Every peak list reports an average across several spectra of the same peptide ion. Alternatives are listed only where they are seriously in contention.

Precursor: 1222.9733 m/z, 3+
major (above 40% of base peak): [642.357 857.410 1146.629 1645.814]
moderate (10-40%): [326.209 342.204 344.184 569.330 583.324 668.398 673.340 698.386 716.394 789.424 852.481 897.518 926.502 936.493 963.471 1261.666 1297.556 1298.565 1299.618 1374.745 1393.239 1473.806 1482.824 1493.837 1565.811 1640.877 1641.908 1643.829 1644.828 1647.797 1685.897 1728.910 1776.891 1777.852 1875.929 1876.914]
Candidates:
* LDLVQLVAEGDRLAFSTDSYVIDPLFFPGGNIGK, 0.90
Formula: C169H260N40O51; Backbone bonds with an ion: 10 of 33; Residues whose order the peaks leave open: L1-L3, V4-Q5, L6-A14, F15-Y20, P24-L25, P28-K34
Peak labels:
- 642.36: y7
- 789.42: y8
- 936.49: y9
- 1146.63: y11
- 1261.67: y12
- 1374.75: y13
- 1473.81: y14
- 342.20: b3
- 569.33: b5
- 1493.84: b14

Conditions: Sample organism: Escherichia coli. MS2 fragmentation method: HCD.